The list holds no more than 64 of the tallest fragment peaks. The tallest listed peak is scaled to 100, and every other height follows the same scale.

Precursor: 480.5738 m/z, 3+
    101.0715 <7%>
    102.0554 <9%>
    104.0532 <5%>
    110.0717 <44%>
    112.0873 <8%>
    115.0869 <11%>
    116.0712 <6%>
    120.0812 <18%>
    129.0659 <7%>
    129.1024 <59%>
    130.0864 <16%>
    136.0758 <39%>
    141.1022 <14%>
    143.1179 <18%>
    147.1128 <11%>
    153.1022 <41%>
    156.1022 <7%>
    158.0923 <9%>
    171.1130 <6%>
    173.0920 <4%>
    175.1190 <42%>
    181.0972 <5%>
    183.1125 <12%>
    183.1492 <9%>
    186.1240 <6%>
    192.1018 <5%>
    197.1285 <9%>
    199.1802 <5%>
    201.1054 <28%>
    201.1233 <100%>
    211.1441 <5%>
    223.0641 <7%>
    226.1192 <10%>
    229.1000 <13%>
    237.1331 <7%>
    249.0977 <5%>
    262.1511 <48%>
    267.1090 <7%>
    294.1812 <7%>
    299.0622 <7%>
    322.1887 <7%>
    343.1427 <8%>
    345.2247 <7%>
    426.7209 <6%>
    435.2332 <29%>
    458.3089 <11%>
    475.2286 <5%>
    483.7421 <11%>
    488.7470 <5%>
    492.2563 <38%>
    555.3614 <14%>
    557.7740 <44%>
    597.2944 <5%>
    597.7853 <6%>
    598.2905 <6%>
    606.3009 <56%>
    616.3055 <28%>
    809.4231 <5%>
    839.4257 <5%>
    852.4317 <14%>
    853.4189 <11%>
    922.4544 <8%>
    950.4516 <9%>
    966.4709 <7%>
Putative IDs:
1) DLPMNPRPQESR [0.99]
Formula: C59H98N20O20S
Mass error: +0.6 ppm
Matched intensity: 54%
Bonds covered: 7 of 11
From protein: Serine/threonine-protein kinase MRCK alpha (CDC42BPA, Q5VT25)
Location: 1594-1605
Species: Homo sapiens
Order not shown by the fragments: D1-L2, P6-R7, P8-E10
Fragment annotation: a2 201.12; y10^2 606.30; y2 262.15; y9^2 557.77; y1 175.12; y8^2 492.26; y7^2 435.23; y5 616.31; internal PM-28 201.11; y7-17 852.43; internal PM 229.10; y8-17^2 483.74; internal PQ 226.12; y1-17 158.09; immonium E 102.06; internal LP-28 183.15; internal PMN 343.14; immonium R-17 112.09; immonium Q 101.07; y8-17 966.47; y5-18 598.29; y7-17^2 426.72; y10-17^2 597.79; internal LP 211.14; immonium M 104.05; y10-18^2 597.29

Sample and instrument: The sample was prepared from Homo sapiens. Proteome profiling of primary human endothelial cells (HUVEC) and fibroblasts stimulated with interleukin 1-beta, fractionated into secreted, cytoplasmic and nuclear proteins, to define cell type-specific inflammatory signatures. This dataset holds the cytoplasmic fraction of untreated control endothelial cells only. Experimental condition: strain: HUVEC (primary human umbilical vein endothelial cells); material: endothelial cells; extract: cytoplasmic protein fraction; treatment: untreated control; method: Q Exactive, data-dependent acquisition, label-free. Proteins were proteolysed with trypsin. The fragmentation method was HCD.